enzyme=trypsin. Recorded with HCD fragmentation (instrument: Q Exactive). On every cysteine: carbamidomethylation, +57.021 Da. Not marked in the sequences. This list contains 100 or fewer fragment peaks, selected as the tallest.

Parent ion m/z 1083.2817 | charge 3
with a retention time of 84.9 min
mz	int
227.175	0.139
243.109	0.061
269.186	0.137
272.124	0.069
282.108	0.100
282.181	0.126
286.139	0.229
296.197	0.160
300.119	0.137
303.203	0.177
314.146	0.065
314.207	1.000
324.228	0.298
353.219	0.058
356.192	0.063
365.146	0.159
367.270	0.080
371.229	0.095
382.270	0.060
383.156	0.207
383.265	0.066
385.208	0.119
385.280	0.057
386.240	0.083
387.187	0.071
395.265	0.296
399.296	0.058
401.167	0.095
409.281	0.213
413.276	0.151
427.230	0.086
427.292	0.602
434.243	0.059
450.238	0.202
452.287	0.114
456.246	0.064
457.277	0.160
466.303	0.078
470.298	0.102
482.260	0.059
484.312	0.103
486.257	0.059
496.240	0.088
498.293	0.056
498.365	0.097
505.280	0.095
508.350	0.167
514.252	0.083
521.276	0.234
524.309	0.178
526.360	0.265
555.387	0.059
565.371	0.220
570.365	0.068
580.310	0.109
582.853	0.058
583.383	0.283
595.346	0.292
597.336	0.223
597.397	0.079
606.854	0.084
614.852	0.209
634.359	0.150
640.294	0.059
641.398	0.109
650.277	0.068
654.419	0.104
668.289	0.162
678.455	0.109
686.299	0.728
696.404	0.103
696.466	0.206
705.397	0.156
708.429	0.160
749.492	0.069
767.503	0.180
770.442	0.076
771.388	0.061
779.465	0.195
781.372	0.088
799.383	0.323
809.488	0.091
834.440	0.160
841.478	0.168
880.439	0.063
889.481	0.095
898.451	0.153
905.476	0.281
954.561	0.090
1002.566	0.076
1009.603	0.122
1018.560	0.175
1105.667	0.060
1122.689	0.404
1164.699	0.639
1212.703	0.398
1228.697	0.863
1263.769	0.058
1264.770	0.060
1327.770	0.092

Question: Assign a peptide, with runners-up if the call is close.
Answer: SLILVGLAQNLPDSTLGDLVPLIAEALAM[Oxidation]GVK
Assignment confidence: 99%

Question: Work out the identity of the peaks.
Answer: 303.203 -> y(3); 450.238 -> y(4); 521.276 -> y(5); 634.359 -> y(6); 705.397 -> y(7); 834.440 -> y(8); 905.476 -> y(9); 1018.560 -> y(10); 1228.697 -> y(12); 614.852 -> y(12)^2; 1327.770 -> y(13); 314.207 -> b(3); 427.292 -> b(4); 526.360 -> b(5); 583.383 -> b(6); 696.466 -> b(7); 767.503 -> b(8); 1009.603 -> b(10); 1122.689 -> b(11); 386.240 -> y(4)-CH4SO; 457.277 -> y(5)-CH4SO; 570.365 -> y(6)-CH4SO; 641.398 -> y(7)-CH4SO; 770.442 -> y(8)-CH4SO; 841.478 -> y(9)-CH4SO; 954.561 -> y(10)-CH4SO; 1164.699 -> y(12)-CH4SO; 582.853 -> y(12)-CH4SO^2; 1263.769 -> y(13)-CH4SO; 296.197 -> b(3)-H2O; 409.281 -> b(4)-H2O; 508.350 -> b(5)-H2O; 565.371 -> b(6)-H2O; 678.455 -> b(7)-H2O; 749.492 -> b(8)-H2O; 1105.667 -> b(11)-NH3; 399.296 -> a(4); 498.365 -> a(5); 555.387 -> a(6); 227.175 -> internal-LI; 243.109 -> internal-QN; 272.124 -> internal-AEA; 282.108 -> internal-PDS-H2O; 286.139 -> internal-LGD; 300.119 -> internal-PDS; 314.146 -> internal-AQN; 324.228 -> internal-PLI; 356.192 -> internal-QNL; 383.265 -> internal-ILVG; 385.208 -> internal-GDLV; 387.187 -> internal-TLGD; 395.265 -> internal-PLIA; 401.167 -> internal-PDST; 427.230 -> internal-LAQN; 514.252 -> internal-PDSTL; 524.309 -> internal-PLIAE; 595.346 -> internal-PLIAEA; 1264.770 -> y(13)-CH4SO iso1

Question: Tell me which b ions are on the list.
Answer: b3, b4, b5, b6, b7, b8, b10 and b11.

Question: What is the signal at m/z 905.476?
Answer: m/z 905.476 represents y(9), namely the last 9 residues (AEALAMGVK), charge 1+.